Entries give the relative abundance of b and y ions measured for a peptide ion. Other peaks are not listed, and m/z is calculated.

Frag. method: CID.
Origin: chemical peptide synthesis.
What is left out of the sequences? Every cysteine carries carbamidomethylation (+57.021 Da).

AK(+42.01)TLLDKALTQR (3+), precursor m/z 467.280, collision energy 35
- 242.150 = 12 b2
- 303.178 = 1 y2
- 343.198 = 5 b3
- 358.724 = 5 y6^2
- 404.225 = 13 y3
- 406.747 = 2 b7^2
- 416.238 = 4 y7^2
- 442.266 = 6 b8^2
- 472.780 = 2 y8^2
- 498.808 = 3 b9^2
- 517.309 = 11 y4
- 529.322 = 13 y9^2
- 549.332 = 1 b10^2
- 569.366 = 2 b5
- 579.846 = 100 y10^2
- 588.346 = 8 y5
- 664.898 = 4 y11^2
- 684.393 = 2 b6
- 812.488 = 1 b7
- 883.525 = 2 b8

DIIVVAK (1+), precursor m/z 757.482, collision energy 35
- 218.150 = 2 y2
- 229.118 = 12 b2
- 317.218 = 25 y3
- 342.202 = 74 b3
- 416.287 = 19 y4
- 441.271 = 100 b4
- 529.371 = 10 y5
- 540.339 = 49 b5
- 611.376 = 19 b6
- 642.455 = 15 y6

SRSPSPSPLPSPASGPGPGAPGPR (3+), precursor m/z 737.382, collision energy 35
- 244.140 = 2 b2
- 326.182 = 3 y7^2
- 354.693 = 1 y8^2
- 398.701 = 4 b8^2
- 403.219 = 14 y9^2
- 426.246 = 15 y4
- 431.730 = 6 y10^2
- 455.243 = 10 b9^2
- 475.246 = 3 y11^2
- 497.283 = 3 y5
- 503.769 = 2 b10^2
- 515.257 = 4 b5
- 547.285 = 6 b11^2
- 554.305 = 2 y6
- 559.291 = 35 y13^2
- 595.812 = 2 b12^2
- 612.310 = 1 b6
- 631.330 = 10 b13^2
- 651.357 = 100 y7
- 674.846 = 10 b14^2
- 699.342 = 11 b7
- 703.357 = 24 b15^2
- 708.379 = 7 y8
- 751.884 = 3 b16^2
- 756.402 = 11 y17^2
- 780.394 = 13 b17^2
- 796.395 = 1 b8
- 799.918 = 3 y18^2
- 805.432 = 24 y9
- 848.444 = 6 y19^2
- 857.431 = 15 b19^2
- 862.453 = 11 y10
- 891.960 = 6 y20^2
- 892.950 = 20 b20^2
- 909.479 = 54 b9
- 940.487 = 4 y21^2
- 941.476 = 2 b21^2
- 949.485 = 13 y11
- 984.003 = 4 y22^2
- 1020.522 = 2 y12
- 1093.564 = 13 b11
- 1117.575 = 9 y13
- 1204.607 = 2 y14
- 1261.654 = 3 b13
- 1301.660 = 7 y15
- 1348.686 = 2 b14
- 1405.707 = 6 b15